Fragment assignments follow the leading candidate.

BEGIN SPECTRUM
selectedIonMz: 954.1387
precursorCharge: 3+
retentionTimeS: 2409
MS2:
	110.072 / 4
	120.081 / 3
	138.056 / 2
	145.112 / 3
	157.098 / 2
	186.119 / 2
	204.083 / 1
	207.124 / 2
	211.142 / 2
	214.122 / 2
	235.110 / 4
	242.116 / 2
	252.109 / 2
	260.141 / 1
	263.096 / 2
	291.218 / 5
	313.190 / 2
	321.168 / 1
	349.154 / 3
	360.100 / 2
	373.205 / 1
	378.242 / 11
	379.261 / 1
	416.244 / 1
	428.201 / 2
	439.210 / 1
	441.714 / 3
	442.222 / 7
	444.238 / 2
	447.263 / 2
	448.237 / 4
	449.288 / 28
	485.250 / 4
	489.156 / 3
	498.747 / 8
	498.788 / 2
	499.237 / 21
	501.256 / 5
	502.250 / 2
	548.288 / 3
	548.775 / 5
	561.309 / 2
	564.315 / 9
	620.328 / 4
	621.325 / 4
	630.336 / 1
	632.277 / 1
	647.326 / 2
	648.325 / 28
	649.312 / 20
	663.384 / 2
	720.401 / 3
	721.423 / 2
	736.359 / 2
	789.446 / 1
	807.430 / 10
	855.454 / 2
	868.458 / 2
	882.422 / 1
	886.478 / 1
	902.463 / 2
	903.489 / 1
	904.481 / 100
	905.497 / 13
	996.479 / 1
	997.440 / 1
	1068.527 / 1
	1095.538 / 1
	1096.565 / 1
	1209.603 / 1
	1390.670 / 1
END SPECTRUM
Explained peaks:
291.218  y1
378.242  y2
449.288  y3
564.315  y4
663.384  y5
720.401  y6
807.430  y7
904.481  y8
1390.670  y12
444.238  b3
501.256  b4
648.325  b5
882.422  b7
441.714  b7^2+
996.479  b8
498.747  b8^2+
1095.538  b9
886.478  y8-H2O
416.244  a3
620.328  a5
157.098  internal GV
242.116  internal PSG
252.109  internal HN
439.210  internal GFPH
110.072  imm. H
120.081  imm. F
Top hit: [iTRAQ4plex]-NNAGFPHNVIFDEDEIPSGVDASK[iTRAQ4plex] 0.99
Mods: an iTRAQ 4-plex tag on the N-terminus and an iTRAQ 4-plex tag on K24
Molecular formula: C120[13C]6H190N32[15N]2O42
Theoretical neutral mass: 2859.3919 Da
Error: +0.8 ppm
Intensity explained: 62%
Backbone bonds with an ion: 15 of 23
Order taken from the database: N1-A3, P6-H7, I10-D12, E13-I16

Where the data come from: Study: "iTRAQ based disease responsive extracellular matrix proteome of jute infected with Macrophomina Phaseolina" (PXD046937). Taxon: Corchorus olitorius. The sample: run type: fraction series; material: seedling extracellular matrix; extract: CaCl2-extracted cell wall proteins; itraq mix: uninfected control (114), Macrophomina phaseolina infected 24 h (115), 48 h (116), 96 h (117); fraction: SCX fraction 3. The peptides come from proteins digested with trypsin. Run on TripleTOF 6600.